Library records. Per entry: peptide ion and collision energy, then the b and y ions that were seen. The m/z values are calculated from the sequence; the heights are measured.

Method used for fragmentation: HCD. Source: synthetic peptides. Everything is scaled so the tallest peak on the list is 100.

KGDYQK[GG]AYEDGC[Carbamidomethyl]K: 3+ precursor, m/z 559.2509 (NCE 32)
#1 1084.473 / 6% y8
#2 905.448 / 10% b7
#3 842.335 / 65% y7
#4 834.410 / 7% b6
#5 774.325 / 1% y12^2+
#6 771.298 / 100% y6
#7 745.814 / 1% y11^2+
#8 688.301 / 3% y10^2+
#9 608.234 / 64% y5
#10 592.273 / 30% b5
#11 542.740 / 8% y8^2+
#12 479.192 / 44% y4
#13 464.214 / 11% b4
#14 453.227 / 6% b7^2+
#15 417.709 / 9% b6^2+
#16 386.153 / 7% y6^2+
#17 364.165 / 42% y3
#18 307.143 / 10% y2
#19 301.151 / 10% b3
#20 186.124 / 2% b2
#21 147.113 / 9% y1

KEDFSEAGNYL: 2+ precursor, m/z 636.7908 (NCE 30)
#1 1141.480 / 19% b10
#2 978.416 / 100% b9
#3 864.373 / 28% b8
#4 807.352 / 33% b7
#5 753.341 / 2% y7
#6 736.315 / 40% b6
#7 607.272 / 10% b5
#8 571.243 / 34% b10^2+
#9 537.267 / 3% y5
#10 520.240 / 29% b4
#11 489.712 / 5% b9^2+
#12 432.690 / 4% b8^2+
#13 409.208 / 2% y3
#14 404.180 / 8% b7^2+
#15 373.172 / 13% b3
#16 368.661 / 2% b6^2+
#17 295.165 / 70% y2
#18 258.145 / 7% b2
#19 132.102 / 36% y1

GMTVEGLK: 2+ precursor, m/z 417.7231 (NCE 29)
#1 646.377 / 100% y6
#2 545.329 / 30% y5
#3 446.261 / 34% y4
#4 323.692 / 1% y6^2+
#5 317.218 / 25% y3
#6 290.117 / 6% b3
#7 273.168 / 1% y5^2+
#8 260.197 / 5% y2
#9 189.069 / 18% b2
#10 147.113 / 14% y1

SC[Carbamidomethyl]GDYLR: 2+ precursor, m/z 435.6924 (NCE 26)
#1 783.345 / 5% y6
#2 623.315 / 100% y5
#3 566.293 / 10% y4
#4 451.266 / 18% y3
#5 420.118 / 1% b4
#6 392.176 / 20% y6^2+
#7 288.203 / 5% y2
#8 248.070 / 19% b2
#9 175.119 / 7% y1

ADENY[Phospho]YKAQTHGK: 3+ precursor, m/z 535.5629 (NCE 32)
#1 1289.567 / 1% y10
#2 1175.525 / 4% y9
#3 964.345 / 3% b7
#4 932.495 / 28% y8
#5 836.250 / 1% b6
#6 769.432 / 33% y7
#7 767.322 / 100% y12^2+
#8 729.788 / 2% b12^2+
#9 709.809 / 60% y11^2+
#10 673.187 / 7% b5
#11 645.287 / 94% y10^2+
#12 641.337 / 89% y6
#13 588.266 / 64% y9^2+
#14 570.299 / 28% y5
#15 466.751 / 21% y8^2+
#16 442.241 / 35% y4
#17 430.157 / 3% b4
#18 385.219 / 11% y7^2+
#19 341.193 / 33% y3
#20 321.172 / 7% y6^2+
#21 316.114 / 8% b3
#22 285.653 / 1% y5^2+
#23 204.134 / 46% y2
#24 187.071 / 81% b2
#25 147.113 / 6% y1